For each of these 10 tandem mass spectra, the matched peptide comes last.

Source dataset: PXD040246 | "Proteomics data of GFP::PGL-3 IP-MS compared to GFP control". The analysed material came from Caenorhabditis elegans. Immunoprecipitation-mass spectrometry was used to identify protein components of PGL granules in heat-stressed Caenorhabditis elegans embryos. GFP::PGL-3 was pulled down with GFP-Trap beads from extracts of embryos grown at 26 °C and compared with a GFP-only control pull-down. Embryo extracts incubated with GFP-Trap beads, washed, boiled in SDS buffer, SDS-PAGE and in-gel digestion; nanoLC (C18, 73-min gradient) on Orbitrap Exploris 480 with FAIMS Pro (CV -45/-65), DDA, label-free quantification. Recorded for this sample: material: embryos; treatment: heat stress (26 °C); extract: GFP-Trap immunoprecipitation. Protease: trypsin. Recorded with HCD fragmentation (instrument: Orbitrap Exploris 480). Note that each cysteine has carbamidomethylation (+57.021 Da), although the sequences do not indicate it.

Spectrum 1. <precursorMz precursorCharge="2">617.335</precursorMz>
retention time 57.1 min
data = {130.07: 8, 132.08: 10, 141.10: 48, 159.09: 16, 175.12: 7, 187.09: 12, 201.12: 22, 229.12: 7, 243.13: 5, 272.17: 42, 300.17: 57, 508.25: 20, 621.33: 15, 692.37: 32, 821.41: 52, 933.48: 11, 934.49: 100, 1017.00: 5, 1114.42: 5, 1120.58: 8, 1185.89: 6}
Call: LWLEAIGFER
Estimated confidence: secure
Runners-up: -
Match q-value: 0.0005
Organism: Caenorhabditis elegans
Annotated peaks: imm(W) (159.09), y1 (175.12), a2 (272.17), b2 (300.17), y4 (508.25), y5 (621.33), y6 (692.37), y7 (821.41), y8 (934.49), y9 (1120.58)

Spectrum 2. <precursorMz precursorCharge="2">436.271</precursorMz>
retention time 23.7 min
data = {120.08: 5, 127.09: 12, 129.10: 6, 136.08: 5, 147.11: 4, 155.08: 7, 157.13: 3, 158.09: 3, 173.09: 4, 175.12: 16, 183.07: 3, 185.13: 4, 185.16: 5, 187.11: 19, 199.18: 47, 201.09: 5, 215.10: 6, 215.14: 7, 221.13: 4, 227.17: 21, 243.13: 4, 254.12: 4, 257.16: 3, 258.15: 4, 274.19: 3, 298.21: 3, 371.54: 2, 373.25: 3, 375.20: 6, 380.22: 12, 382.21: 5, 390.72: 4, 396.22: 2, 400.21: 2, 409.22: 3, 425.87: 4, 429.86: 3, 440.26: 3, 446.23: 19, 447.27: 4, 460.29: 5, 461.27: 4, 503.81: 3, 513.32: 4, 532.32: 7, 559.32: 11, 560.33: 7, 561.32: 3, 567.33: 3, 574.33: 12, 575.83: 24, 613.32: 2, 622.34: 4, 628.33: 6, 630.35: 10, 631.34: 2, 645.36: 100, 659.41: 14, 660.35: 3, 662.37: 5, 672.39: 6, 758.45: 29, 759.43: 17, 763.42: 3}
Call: ILANSVVR
Estimated confidence: secure
Runners-up: -
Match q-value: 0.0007
Organism: Caenorhabditis elegans
Annotated peaks: internal LA-CO (157.13), y1-NH3 (158.09), y1 (175.12), internal LA (185.13), internal SV (187.11), a2 (199.18), b2 (227.17), y2-NH3 (257.16), y2 (274.19), b3 (298.21), y3 (373.25), y4 (460.29), y5 (574.33), y6-NH3 (628.33), y6 (645.36), y7 (758.45)

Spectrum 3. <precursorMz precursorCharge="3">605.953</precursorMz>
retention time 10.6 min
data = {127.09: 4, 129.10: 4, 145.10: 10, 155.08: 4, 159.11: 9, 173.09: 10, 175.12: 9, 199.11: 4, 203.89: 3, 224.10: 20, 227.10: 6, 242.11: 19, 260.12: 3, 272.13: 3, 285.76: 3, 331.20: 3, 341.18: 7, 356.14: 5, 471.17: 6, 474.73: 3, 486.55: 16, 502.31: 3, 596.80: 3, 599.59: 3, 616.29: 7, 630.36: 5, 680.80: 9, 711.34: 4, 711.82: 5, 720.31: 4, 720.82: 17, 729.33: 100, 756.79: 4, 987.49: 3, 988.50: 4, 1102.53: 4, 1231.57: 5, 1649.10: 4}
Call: ATSVPEEDNNEQAQKR
Estimated confidence: secure
Runners-up: -
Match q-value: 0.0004
Organism: Caenorhabditis elegans
Annotated peaks: a2 (145.10), b2-H2O (155.08), b2 (173.09), y1 (175.12), internal PE-CO (199.11), internal PE (227.10), b3-H2O (242.11), b3 (260.12), b4-H2O (341.18), internal PEE (356.14), internal PEED (471.17), y4 (502.31), y10(2+) (616.29), y5 (630.36), y11(2+) (680.80), y12-NH3(2+) (720.82), y12(2+) (729.33), y8 (987.49), y9 (1102.53), y10 (1231.57)

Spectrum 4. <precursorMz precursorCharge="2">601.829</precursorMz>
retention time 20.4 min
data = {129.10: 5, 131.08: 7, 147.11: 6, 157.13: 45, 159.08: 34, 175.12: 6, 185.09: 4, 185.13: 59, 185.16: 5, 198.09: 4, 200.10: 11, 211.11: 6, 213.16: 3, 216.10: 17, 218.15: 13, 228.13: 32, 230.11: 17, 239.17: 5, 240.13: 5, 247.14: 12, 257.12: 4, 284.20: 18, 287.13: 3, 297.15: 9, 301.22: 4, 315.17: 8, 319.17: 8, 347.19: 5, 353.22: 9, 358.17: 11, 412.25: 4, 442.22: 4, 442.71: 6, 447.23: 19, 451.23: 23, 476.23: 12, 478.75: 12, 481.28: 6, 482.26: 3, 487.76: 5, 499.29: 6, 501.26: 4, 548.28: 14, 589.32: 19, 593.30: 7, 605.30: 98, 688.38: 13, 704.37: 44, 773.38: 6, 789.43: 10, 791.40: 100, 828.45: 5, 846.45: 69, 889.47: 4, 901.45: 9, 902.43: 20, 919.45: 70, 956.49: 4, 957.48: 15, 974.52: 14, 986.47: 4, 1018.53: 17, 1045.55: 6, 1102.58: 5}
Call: ALVQSVGTGASGR
Estimated confidence: secure
Runners-up: -
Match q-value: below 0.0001
Organism: Caenorhabditis elegans
Annotated peaks: internal GT-CO (131.08), a2 (157.13), internal GT (159.08), y1 (175.12), b2 (185.13), internal LV-CO (185.16), internal QS-H2O (198.09), internal LV (213.16), internal QS (216.10), internal VQ (228.13), internal TGA (230.11), b3 (284.20), internal GTGA (287.13), internal VQS-H2O (297.15), internal VQS (315.17), y3 (319.17), b4 (412.25), y5 (447.23), y10-H2O(2+) (451.23), b5-H2O (481.28), b5-NH3 (482.26), b5 (499.29), y6 (548.28), y7 (605.30), y8 (704.37), y9-H2O (773.38), y9 (791.40), y10-H2O (901.45), y10-NH3 (902.43), y10 (919.45)

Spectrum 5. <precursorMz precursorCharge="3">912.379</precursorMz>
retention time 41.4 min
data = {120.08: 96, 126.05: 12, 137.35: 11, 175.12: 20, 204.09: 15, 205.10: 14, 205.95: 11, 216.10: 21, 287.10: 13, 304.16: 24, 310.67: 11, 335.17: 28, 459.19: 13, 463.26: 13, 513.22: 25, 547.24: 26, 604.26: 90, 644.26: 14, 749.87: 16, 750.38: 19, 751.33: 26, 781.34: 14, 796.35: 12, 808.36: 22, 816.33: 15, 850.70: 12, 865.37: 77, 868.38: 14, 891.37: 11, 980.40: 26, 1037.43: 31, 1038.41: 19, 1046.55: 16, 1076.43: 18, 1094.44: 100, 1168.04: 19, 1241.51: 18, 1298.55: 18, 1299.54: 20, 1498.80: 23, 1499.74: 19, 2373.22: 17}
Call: TGGFGGGAGFGNNGGNDGFGGDGGFGGGEER
Estimated confidence: probable
Runners-up: -
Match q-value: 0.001
Organism: Caenorhabditis elegans
Annotated peaks: imm(F) (120.08), y1 (175.12), internal GF (205.10), b3 (216.10), internal GND (287.10), y2 (304.16), b6-H2O (459.19), y5 (547.24), y6 (604.26), y7 (751.33), y8 (808.36), y9 (865.37), y10 (980.40), y11 (1037.43), y12-H2O (1076.43), y12 (1094.44), y13 (1241.51), y14 (1298.55)

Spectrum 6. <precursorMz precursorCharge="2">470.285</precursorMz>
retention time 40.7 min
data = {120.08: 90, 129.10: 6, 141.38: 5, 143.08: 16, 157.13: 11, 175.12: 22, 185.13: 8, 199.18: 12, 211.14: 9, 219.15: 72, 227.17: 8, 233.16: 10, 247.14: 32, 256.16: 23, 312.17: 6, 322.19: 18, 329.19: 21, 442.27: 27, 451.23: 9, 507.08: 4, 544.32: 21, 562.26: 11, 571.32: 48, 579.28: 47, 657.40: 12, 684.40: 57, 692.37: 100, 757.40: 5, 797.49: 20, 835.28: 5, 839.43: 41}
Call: AALLELGPR
Estimated confidence: secure
Runners-up: -
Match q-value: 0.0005
Organism: Caenorhabditis elegans
Annotated peaks: b2 (143.08), y1 (175.12), b3 (256.16), y3-NH3 (312.17), y3 (329.19), y4 (442.27), y5 (571.32), y6 (684.40), y7 (797.49)

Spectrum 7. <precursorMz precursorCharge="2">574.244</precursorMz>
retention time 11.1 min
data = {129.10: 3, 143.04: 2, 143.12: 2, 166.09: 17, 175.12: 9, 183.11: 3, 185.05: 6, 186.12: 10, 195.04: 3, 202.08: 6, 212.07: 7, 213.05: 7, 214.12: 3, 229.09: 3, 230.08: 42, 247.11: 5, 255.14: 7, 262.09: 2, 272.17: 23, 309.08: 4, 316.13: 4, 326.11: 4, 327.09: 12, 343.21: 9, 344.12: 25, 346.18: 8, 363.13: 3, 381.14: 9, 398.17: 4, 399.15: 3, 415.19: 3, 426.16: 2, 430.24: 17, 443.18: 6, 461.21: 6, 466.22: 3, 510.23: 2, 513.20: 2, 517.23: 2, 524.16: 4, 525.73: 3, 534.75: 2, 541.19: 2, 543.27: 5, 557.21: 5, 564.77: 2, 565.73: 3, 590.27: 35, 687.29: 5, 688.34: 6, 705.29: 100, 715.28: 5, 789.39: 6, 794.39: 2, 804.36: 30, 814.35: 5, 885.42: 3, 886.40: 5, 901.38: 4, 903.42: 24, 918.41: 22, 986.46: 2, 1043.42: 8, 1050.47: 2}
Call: DNNVDCSAPR
Estimated confidence: secure
Runners-up: -
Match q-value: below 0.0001
Organism: Caenorhabditis elegans
Annotated peaks: y1 (175.12), internal NV-CO (186.12), a2 (202.08), b2-H2O (212.07), b2-NH3 (213.05), internal NV (214.12), internal NN (229.09), b2 (230.08), y2-NH3 (255.14), y2 (272.17), a3 (316.13), b3-H2O (326.11), b3-NH3 (327.09), y3 (343.21), b3 (344.12), a4 (415.19), b4-NH3 (426.16), y4 (430.24), b4 (443.18), b5-NH3 (541.19), p-NH3(2+) (565.73), y5 (590.27), y6-H2O (687.29), y6 (705.29), y7 (804.36), y8-NH3 (901.38), y8 (918.41)

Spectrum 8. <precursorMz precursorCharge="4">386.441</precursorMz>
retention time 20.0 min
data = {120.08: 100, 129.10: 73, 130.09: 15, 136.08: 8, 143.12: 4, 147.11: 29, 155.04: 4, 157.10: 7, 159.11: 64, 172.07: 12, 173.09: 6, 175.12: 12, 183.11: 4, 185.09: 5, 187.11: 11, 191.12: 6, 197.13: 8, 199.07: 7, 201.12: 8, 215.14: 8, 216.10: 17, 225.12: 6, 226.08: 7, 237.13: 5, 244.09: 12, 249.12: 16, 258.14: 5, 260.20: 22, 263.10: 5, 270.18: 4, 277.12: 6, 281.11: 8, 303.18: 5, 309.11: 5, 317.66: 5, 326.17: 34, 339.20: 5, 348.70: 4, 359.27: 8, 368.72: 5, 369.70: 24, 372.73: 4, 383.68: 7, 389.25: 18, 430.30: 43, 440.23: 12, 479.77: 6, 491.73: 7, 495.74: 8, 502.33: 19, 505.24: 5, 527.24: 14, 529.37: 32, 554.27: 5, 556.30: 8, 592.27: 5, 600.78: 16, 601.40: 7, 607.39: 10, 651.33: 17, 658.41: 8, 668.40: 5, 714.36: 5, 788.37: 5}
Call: SVGVFAGHNHNFEK
Estimated confidence: probable
Runners-up: -
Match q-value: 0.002
Organism: Caenorhabditis elegans
Annotated peaks: imm(F) (120.08), y1-H2O (129.10), y1-NH3 (130.09), y1 (147.11), a2 (159.11), b2 (187.11), y2-H2O (258.14), y8(2+) (491.73), y9(2+) (527.24), y10-NH3(2+) (592.27), y10(2+) (600.78), y6 (788.37)

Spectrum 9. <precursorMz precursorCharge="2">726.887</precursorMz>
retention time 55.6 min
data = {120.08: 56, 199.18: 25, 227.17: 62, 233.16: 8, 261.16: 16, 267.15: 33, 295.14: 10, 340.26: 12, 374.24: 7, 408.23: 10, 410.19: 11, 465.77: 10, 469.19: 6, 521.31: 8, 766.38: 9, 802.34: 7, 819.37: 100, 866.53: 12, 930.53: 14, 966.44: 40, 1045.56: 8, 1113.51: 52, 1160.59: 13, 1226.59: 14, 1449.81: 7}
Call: ILIFFPSCNSVR
Estimated confidence: probable
Runners-up: -
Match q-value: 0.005
Annotated peaks: imm(F) (120.08), a2 (199.18), b2 (227.17), internal IF-CO (233.16), internal IF (261.16), internal FF-CO (267.15), internal FF (295.14), b3 (340.26), internal LIF (374.24), internal IFF (408.23), y7(2+) (410.19), internal LIFF (521.31), y7-NH3 (802.34), y7 (819.37), y8 (966.44), y9 (1113.51), y10 (1226.59)

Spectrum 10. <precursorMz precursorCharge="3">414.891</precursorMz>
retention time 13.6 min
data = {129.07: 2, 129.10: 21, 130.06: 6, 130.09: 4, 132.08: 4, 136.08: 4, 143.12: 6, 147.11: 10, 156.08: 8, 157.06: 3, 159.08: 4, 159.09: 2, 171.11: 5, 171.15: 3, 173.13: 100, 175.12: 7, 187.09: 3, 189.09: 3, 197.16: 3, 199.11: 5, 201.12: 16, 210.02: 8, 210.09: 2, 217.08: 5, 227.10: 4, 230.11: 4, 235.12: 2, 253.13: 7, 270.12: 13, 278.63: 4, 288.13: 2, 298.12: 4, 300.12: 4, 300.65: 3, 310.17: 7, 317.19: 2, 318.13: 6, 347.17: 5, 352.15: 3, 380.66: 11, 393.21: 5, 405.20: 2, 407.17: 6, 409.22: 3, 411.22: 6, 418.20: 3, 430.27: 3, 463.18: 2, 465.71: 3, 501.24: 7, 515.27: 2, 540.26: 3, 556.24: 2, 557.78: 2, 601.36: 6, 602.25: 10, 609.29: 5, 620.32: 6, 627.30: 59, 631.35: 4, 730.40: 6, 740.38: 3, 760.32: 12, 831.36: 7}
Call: KISEGPQHLPH
Estimated confidence: probable
Runners-up: -
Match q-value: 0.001
Organism: Caenorhabditis elegans
Annotated peaks: y1 (156.08), y2-H2O (235.12), y2 (253.13), y7(2+) (393.21), p-NH3(3+) (409.22), y9(2+) (501.24), b5 (515.27), y10(2+) (557.78), b7 (740.38)